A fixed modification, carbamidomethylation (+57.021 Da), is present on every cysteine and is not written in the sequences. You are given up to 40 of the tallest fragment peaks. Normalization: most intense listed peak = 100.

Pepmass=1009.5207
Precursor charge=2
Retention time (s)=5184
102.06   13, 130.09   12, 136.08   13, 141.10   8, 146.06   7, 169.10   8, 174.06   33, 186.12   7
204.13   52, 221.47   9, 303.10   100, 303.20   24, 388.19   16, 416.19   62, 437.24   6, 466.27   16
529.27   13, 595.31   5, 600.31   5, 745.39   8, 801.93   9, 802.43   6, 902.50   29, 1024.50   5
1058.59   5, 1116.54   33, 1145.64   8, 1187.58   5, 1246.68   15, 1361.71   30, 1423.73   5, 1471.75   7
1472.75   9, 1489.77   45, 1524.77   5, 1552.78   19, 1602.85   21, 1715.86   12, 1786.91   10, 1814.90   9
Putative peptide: (ac)-MELIQDTSRPPLEYVKG (0.99)
Theoretical neutral mass: 2017.0190 Da; Precursor neutral mass: 2017.027 Da; Order not shown by the fragments: S8-R9, P10-L12, K16-G17
Labelled peaks: b(2) at 303.10; b(3) at 416.19; y(2) at 204.13; y(13) at 1489.77; b(9) at 1116.54; b(1) at 174.06; y(12) at 1361.71; y(8) at 902.50; y(3) at 303.20; y(14) at 1602.85; b(13) at 1552.78; y(4) at 466.27; a(3) at 388.19; y(11) at 1246.68; Y immonium at 136.08; E immonium at 102.06; b(4) at 529.27; a(15) at 1786.91; b(15) at 1814.90; y(13)-NH3 at 1472.75; y(14)++ at 801.93; y(13)++ at 745.39; y(10) at 1145.64; y(13)-H2O at 1471.75; a(1) at 146.06; y(2)-H2O at 186.12; internal PPLE at 437.24; b(12) at 1423.73; y(5) at 595.31; internal PPLEY at 600.31; a(13) at 1524.77

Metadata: The sample was obtained from Homo sapiens. Recorded for this sample: material: liver tissue; method: LC-MS/MS, Q Exactive HF. Peptides were fragmented with HCD.